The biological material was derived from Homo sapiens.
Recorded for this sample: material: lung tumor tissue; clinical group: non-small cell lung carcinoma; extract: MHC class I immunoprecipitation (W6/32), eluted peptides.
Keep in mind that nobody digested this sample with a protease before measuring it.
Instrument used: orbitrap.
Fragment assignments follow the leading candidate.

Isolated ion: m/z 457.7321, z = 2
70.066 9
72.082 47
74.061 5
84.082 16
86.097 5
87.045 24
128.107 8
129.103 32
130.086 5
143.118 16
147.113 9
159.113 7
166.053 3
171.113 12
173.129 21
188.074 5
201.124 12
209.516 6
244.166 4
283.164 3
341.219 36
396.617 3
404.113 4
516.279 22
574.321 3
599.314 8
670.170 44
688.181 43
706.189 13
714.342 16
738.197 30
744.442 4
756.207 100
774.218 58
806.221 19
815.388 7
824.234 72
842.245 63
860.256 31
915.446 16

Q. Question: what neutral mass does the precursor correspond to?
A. Multiplying (m/z − 1.00728) by 2 gives a neutral mass of 913.450 Da.

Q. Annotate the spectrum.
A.
P immonium 70.066
V immonium 72.082
T immonium 74.061
K-NH3 immonium 84.082
y1-H2O+ 129.103
y1-NH3+ 130.086
y1+ 147.113
a2+ 173.129
b2+ 201.124
y2+ 244.166
y3+ 341.219
y6+ 599.314
y7+ 714.342
y8+ 815.388

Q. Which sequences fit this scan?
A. VTDNGSPPK
P(correct): 99%

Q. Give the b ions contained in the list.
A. b2.

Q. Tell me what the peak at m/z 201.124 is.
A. m/z 201.124, ion b2+, the first 2 residues (VT), charge 1+.

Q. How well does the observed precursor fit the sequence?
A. Error -0.9 ppm vs. calculated m/z 457.7325.